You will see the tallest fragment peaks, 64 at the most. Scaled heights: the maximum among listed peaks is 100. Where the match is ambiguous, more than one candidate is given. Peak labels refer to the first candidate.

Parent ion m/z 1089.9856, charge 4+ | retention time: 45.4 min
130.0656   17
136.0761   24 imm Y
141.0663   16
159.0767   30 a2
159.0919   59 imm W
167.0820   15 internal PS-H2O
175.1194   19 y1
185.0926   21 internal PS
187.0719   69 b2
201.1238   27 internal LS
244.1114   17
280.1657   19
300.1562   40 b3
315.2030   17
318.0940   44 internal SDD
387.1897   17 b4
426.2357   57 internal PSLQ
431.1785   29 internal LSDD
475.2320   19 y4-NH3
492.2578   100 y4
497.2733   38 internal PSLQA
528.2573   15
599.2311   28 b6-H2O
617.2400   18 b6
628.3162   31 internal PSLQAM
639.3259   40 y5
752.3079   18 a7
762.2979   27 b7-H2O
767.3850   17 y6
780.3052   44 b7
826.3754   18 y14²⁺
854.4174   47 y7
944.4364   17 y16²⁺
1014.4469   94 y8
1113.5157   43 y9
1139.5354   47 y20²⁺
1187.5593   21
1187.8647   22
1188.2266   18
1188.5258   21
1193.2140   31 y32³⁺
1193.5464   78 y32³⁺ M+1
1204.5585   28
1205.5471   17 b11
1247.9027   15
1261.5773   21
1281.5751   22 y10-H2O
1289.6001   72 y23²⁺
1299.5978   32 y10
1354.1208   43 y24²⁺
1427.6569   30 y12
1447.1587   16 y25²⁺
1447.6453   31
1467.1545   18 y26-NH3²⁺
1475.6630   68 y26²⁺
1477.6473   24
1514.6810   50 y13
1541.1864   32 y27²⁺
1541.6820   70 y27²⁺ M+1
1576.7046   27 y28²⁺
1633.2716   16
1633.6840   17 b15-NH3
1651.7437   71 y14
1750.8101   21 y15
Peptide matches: {"GELSDDYPSLQAMGWEGNEVGSFHVHSGAWVC[+57.0215]SQFPGYR": "confident"}
Molecular formula: C193H270N52O61S2 | Monoisotopic mass: 4355.9065 Da | Precursor error: +1.5 ppm | Share of listed intensity explained: 85% | Backbone bonds with an ion: 25 of 38 | Protein: Beta-crystallin A4 (CRYBA4, P53673) | Position in protein: 120-158 | Organism: Homo sapiens | Neutral mass: 4355.913 Da | Order not shown by the fragments: G1-E2, P8-Q11, G17-E19, V20-F23, G28-A29, P36-Y38

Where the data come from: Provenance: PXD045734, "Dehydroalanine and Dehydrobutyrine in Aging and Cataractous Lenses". Taxon: Homo sapiens. Sample conditions: material: lens fiber cells; extract: urea-insoluble fraction. The digestion used trypsin. These are HCD spectra acquired on Q Exactive.